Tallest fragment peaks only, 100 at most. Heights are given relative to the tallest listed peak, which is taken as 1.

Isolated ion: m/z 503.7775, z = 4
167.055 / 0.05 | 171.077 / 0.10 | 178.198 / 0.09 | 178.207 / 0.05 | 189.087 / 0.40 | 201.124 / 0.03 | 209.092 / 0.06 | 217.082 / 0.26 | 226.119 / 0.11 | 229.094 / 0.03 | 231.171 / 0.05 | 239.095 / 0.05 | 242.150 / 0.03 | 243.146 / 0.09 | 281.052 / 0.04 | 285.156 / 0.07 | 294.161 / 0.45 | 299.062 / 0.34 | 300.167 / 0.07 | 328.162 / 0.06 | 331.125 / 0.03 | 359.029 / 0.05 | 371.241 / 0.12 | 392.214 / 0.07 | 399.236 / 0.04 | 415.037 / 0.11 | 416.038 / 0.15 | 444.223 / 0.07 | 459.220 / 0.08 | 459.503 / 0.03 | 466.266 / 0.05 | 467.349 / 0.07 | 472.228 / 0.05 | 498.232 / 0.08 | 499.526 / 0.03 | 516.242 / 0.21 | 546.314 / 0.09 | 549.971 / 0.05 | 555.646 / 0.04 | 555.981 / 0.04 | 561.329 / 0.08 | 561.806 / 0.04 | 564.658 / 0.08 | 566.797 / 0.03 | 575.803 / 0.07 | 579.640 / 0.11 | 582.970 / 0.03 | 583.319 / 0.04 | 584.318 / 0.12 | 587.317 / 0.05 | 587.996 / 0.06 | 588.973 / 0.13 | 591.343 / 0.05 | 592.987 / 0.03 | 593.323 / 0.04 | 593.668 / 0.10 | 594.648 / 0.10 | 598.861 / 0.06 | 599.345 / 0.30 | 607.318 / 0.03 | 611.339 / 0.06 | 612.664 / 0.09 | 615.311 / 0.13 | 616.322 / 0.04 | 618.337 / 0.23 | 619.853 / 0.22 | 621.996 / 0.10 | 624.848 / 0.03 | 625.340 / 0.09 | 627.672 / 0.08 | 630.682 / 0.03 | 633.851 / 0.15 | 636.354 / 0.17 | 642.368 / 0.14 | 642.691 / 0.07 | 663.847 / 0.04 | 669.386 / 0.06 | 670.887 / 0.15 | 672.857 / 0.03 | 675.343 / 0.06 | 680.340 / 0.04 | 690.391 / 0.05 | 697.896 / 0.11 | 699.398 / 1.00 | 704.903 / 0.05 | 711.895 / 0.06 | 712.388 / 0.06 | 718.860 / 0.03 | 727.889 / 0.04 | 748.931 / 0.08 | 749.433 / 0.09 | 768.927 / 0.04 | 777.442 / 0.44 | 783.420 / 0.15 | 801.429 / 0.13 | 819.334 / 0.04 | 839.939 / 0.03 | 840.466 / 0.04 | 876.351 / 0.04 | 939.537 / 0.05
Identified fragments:
  231.17 y2 +VI
  598.86 y12^2
  670.89 y14^2 +GS
  699.40 y15^2 +G
  748.93 y16^2 +V
  777.44 y17^2 +G
  561.33 y18^3 +K
  599.35 y19^3 +N
  217.08 b2 +SE
  331.13 b3 +N
  459.22 b4 +K
  516.24 b5 +G
  615.31 b6 +V
  663.85 b14^2
  727.89 b15^2 +K
  594.65 b19^3
  627.67 b20^3 +V
  690.39 y15-18^2
  768.93 y17-17^2
  498.23 b5-18
  189.09 a2
  587.32 a6
  499.53 p-17^4
  201.12 int VT
  229.09 int GGN
  243.15 int NK
  300.17 int NKG
  328.16 int VGGN
  399.24 int NKGV
  749.43 y16^2 iso1
Ranked matches:
1. SENKGVGGSGPRVTKVGGNVI (confident)
Chemical formula: C84H146N28O29
Calculated monoisotopic mass: 2011.0811 Da
From protein: Inhibitor I9 domain-containing protein (LOC112275146, A0A2K1IN07)
Species: Physcomitrium patens
Precursor neutral mass: 2011.081 Da
Order taken from the database: S1-E2, G8-S9, G10-T14, V16-N19

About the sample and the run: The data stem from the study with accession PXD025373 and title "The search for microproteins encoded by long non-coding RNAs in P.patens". The sample comes from Physcomitrium patens. Recorded for this sample: material: gametophore; extract: endogenous peptides. Protease treatment was omitted before the peptides were measured. For these measurements the instrument was Q Exactive HF and fragmentation was done by HCD.